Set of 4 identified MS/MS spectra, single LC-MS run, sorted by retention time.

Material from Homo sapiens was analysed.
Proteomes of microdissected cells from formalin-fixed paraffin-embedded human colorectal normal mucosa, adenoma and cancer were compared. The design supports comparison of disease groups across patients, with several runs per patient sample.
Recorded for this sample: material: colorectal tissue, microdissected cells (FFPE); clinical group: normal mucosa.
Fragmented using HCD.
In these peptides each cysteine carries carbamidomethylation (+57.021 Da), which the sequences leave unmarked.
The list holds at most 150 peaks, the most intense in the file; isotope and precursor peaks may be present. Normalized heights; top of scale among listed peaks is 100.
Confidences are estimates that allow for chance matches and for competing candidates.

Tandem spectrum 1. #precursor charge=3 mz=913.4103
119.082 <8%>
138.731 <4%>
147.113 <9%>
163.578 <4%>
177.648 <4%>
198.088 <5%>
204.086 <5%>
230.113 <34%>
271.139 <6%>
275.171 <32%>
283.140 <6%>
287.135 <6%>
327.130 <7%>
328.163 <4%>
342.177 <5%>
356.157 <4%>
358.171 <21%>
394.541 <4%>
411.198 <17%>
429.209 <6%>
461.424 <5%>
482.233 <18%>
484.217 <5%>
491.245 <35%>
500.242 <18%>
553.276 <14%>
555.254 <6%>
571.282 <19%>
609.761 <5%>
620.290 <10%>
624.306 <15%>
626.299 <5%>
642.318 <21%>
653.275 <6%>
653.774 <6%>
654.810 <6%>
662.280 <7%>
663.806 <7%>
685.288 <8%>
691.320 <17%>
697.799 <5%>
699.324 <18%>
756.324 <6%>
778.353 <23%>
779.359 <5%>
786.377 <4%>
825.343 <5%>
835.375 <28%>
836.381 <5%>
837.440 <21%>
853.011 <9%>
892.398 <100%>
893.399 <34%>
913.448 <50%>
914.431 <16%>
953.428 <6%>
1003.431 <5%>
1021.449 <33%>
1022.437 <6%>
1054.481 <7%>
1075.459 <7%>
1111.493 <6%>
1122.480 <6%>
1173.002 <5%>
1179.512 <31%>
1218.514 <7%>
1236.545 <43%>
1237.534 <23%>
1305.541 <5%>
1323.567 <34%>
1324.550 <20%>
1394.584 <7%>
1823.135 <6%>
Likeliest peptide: TQGAAAAAGSGAGTGGGTASGGTEGGSAESEGAK
Match confidence: confident, 99%
Calculated monoisotopic mass: 2737.2023 Da; Observed mass: 2737.209 Da
Labelled peaks: y1 (147.113) | y3 (275.171) | y5 (491.245) | y6 (620.290) | y7 (691.320) | y8 (778.353) | y9 (835.375) | y10 (892.398) | y11 (1021.449) | y12 (1122.480) | y13 (1179.512) | y14 (1236.545) | y15 (1323.567) | y15++ (662.280) | y16 (1394.584) | y16++ (697.799) | b2 (230.113) | b3 (287.135) | b4 (358.171) | b5 (429.209) | b6 (500.242) | b7 (571.282) | b8 (642.318) | b10 (786.377) | y11-H2O (1003.431) | y14-H2O (1218.514) | y14-H2O++ (609.761) | y15-H2O (1305.541) | y15-H2O++ (653.275) | y15-NH3++ (653.774) | y20-NH3++ (825.343) | y27-H2O++ (1075.459) | b5-H2O (411.198) | b6-H2O (482.233) | b7-H2O (553.276) | b8-H2O (624.306) | b13-H2O (953.428) | b14-H2O (1054.481) | b15-H2O (1111.493) | internal GAAA (271.139) | internal QGAA (328.163) | y8 M+1 (779.359) | y9 M+1 (836.381) | y10 M+1 (893.399)

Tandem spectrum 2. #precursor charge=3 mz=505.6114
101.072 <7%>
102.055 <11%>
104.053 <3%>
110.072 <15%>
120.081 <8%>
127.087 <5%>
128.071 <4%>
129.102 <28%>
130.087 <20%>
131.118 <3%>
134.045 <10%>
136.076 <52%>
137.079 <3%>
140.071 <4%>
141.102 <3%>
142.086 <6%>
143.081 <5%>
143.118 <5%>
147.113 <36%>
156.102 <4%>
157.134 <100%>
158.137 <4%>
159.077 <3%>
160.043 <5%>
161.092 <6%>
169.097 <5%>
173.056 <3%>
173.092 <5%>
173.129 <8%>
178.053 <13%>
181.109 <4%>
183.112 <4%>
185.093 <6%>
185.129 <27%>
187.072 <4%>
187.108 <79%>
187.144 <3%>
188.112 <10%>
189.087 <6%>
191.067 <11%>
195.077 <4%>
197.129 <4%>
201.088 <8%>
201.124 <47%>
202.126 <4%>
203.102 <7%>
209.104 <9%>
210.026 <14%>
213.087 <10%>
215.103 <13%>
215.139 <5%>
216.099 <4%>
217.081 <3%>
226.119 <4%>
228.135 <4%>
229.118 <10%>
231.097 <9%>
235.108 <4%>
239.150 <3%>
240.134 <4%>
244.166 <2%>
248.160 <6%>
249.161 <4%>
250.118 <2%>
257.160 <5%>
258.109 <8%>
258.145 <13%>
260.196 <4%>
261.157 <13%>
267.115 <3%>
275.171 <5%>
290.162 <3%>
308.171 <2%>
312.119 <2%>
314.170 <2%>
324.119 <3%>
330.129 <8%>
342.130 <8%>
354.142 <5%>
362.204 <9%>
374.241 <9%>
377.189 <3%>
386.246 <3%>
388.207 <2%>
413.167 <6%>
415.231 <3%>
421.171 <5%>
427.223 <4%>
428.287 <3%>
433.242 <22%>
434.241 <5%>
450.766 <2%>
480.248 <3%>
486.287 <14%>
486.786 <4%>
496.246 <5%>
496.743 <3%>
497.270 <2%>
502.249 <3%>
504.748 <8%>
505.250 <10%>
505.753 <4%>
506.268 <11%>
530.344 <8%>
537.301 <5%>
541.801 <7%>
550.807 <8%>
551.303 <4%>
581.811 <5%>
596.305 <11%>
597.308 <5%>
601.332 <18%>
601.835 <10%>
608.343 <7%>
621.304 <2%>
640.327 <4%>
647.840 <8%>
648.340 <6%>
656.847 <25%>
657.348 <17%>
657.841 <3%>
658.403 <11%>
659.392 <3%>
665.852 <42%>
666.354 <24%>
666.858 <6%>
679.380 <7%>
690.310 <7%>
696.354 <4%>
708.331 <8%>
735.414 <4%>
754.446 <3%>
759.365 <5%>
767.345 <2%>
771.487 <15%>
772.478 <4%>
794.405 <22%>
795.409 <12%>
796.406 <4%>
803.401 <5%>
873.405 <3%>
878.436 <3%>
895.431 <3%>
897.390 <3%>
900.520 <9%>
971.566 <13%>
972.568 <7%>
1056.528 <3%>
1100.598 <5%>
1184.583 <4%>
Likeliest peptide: AIETEAELQRVQK
Match confidence: confident, 99%
Calculated monoisotopic mass: 1513.8100 Da; Observed mass: 1513.812 Da
Labelled peaks: y1 (147.113) | y2 (275.171) | y3 (374.241) | y4 (530.344) | y5 (658.403) | y6 (771.487) | y6++ (386.246) | y7 (900.520) | y7++ (450.766) | y8 (971.566) | y8++ (486.287) | y9 (1100.598) | y9++ (550.807) | y10++ (601.332) | y11++ (665.852) | b2 (185.129) | b3 (314.170) | y1-H2O (129.102) | y1-NH3 (130.087) | y2-NH3 (258.145) | y4-NH3++ (257.160) | y9-H2O++ (541.801) | y11-H2O++ (656.847) | a2 (157.134) | internal EAE-H2O (312.119) | internal EAE (330.129) | immonium Q (101.072) | immonium E (102.055) | a2 M+1 (158.137) | y8++ M+1 (486.786) | y10++ M+1 (601.835) | y11-H2O++ M+1 (657.348) | y11++ M+1 (666.354) | y11++ M+2 (666.858) | y8 M+1 (972.568)

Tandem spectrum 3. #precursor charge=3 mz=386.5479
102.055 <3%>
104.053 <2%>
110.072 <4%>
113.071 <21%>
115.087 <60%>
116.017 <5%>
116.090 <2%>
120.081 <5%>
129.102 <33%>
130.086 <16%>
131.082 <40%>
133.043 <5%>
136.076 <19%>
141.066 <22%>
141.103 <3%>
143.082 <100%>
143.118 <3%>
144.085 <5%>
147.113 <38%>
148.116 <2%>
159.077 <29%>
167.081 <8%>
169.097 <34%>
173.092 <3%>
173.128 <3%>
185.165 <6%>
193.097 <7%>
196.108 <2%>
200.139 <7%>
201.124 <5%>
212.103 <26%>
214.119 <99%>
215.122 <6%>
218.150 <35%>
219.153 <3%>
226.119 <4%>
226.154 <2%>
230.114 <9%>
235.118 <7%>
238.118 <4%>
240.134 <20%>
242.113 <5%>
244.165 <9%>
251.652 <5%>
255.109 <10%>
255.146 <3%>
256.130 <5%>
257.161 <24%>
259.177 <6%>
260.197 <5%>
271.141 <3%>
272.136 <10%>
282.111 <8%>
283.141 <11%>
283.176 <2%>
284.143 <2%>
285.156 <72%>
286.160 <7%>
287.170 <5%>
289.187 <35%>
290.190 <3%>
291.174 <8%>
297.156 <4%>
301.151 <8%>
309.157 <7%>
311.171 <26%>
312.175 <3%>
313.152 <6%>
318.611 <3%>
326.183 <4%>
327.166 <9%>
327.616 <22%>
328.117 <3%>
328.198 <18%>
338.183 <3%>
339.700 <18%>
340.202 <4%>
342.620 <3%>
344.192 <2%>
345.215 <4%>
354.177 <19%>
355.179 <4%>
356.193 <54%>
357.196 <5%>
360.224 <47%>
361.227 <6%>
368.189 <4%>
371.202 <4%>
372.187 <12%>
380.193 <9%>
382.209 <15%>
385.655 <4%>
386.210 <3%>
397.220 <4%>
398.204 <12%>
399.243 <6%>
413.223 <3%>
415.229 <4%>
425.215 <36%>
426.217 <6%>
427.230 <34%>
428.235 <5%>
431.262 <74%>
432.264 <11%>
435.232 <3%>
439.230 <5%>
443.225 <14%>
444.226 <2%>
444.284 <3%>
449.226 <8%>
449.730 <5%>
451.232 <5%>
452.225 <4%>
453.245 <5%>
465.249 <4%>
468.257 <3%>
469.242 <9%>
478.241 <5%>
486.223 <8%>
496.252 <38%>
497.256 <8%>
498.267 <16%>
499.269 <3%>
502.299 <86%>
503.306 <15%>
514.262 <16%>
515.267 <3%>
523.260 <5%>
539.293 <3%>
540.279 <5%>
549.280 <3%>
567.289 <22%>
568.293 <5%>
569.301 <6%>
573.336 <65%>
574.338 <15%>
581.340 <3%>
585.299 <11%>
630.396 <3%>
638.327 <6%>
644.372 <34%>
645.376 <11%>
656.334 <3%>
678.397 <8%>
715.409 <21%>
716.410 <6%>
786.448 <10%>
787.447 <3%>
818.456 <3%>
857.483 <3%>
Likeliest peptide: GTAAAAAAAAAAAAK
Match confidence: confident, 99%
Calculated monoisotopic mass: 1156.6200 Da; Observed mass: 1156.622 Da
Labelled peaks: y1 (147.113) | y2 (218.150) | y3 (289.187) | y4 (360.224) | y5 (431.262) | y6 (502.299) | y6++ (251.652) | y7 (573.336) | y7++ (287.170) | y8 (644.372) | y9 (715.409) | y10 (786.448) | y11 (857.483) | b2 (159.077) | b3 (230.114) | b4 (301.151) | b5 (372.187) | b6 (443.225) | b7 (514.262) | b8 (585.299) | b9 (656.334) | y1-H2O (129.102) | y1-NH3 (130.086) | y2-H2O (200.139) | y2-NH3 (201.124) | b2-H2O (141.066) | b3-H2O (212.103) | b4-H2O (283.141) | b5-H2O (354.177) | b6-H2O (425.215) | b7-H2O (496.252) | b8-H2O (567.289) | b9-H2O (638.327) | a2 (131.082) | a5 (344.192) | a6 (415.229) | internal AA-CO (115.087) | internal AA (143.082) | internal TA (173.092) | internal AAA (214.119) | internal AAAA (285.156) | internal AA-CO M+1 (116.090) | internal AA M+1 (144.085) | y1 M+1 (148.116) | internal AAA M+1 (215.122) | y2 M+1 (219.153) | b4-H2O M+1 (284.143) | internal AAAA M+1 (286.160) | y3 M+1 (290.190) | b5-H2O M+1 (355.179) | y4 M+1 (361.227) | b6-H2O M+1 (426.217) | y5 M+1 (432.264) | b6 M+1 (444.226) | b7-H2O M+1 (497.256) | y6 M+1 (503.306) | b7 M+1 (515.267) | b8-H2O M+1 (568.293) | y7 M+1 (574.338) | y8 M+1 (645.376) | y9 M+1 (716.410) | y10 M+1 (787.447)

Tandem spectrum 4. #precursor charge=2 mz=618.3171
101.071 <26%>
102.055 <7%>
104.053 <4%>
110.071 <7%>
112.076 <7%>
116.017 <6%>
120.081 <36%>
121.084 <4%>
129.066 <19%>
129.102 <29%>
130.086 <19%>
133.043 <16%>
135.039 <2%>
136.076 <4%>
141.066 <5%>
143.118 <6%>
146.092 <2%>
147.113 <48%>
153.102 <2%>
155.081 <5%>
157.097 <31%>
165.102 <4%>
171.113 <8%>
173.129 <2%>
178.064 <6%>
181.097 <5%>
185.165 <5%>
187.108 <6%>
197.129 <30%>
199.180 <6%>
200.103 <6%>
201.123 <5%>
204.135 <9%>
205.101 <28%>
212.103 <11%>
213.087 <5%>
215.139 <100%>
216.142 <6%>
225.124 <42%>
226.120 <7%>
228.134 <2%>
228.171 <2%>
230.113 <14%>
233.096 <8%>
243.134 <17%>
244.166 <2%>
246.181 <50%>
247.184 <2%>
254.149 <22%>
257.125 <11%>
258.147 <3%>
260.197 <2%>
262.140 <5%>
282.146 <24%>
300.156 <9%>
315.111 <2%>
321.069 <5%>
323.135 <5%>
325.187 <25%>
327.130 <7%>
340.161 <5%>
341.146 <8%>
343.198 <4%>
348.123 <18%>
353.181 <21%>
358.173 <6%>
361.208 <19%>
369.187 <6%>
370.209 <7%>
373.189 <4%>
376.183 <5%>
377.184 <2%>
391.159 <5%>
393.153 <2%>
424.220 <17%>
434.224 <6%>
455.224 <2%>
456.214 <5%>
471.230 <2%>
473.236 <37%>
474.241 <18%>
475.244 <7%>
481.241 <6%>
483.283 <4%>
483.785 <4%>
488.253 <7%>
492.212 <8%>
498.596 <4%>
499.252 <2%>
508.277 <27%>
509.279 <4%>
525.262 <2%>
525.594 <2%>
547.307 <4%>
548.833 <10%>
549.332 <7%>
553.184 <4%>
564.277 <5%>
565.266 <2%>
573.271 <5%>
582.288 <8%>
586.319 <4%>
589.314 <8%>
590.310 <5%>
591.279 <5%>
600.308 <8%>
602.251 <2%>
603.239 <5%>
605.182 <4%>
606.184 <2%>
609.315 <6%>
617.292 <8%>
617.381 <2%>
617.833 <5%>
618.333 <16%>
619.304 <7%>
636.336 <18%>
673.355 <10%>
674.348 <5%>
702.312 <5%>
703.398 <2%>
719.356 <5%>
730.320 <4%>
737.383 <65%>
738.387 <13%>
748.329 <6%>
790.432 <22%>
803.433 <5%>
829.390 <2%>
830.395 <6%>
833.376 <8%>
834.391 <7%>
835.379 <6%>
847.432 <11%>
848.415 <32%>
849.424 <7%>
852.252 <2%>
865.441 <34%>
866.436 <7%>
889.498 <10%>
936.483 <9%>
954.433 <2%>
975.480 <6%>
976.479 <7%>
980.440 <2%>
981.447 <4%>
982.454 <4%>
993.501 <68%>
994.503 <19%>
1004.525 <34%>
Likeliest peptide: ELGAQTQFDVK
Match confidence: confident, 99%
Calculated monoisotopic mass: 1234.6194 Da; Observed mass: 1234.620 Da
Labelled peaks: y1 (147.113) | y2 (246.181) | y3 (361.208) | y4 (508.277) | y5 (636.336) | y6 (737.383) | y7 (865.441) | y8 (936.483) | y9 (993.501) | b2 (243.134) | b3 (300.156) | b5 (499.252) | y1-H2O (129.102) | y1-NH3 (130.086) | y2-H2O (228.171) | y3-H2O (343.198) | y7-H2O (847.432) | y7-NH3 (848.415) | y7-H2O++ (424.220) | y9-NH3 (976.479) | y9-H2O++ (488.253) | b2-H2O (225.124) | b3-H2O (282.146) | b4-H2O (353.181) | b5-H2O (481.241) | b6-H2O (582.288) | a1 (102.055) | a2 (215.139) | prec-H2O++ (609.315) | internal GA (129.066) | internal LG-CO (143.118) | internal LG (171.113) | internal AQ (200.103) | internal QT-H2O (212.103) | internal QT (230.113) | internal GAQ (257.125) | internal QTQ-H2O (340.161) | internal QTQ (358.173) | internal LGAQ (370.209) | internal TQF (377.184) | internal QFD (391.159) | internal TQFD (492.212) | immonium Q (101.071) | immonium F (120.081) | immonium F M+1 (121.084) | a2 M+1 (216.142) | y2 M+1 (247.184) | y4 M+1 (509.279) | y6 M+1 (738.387) | y7-NH3 M+1 (849.424) | y9 M+1 (994.503)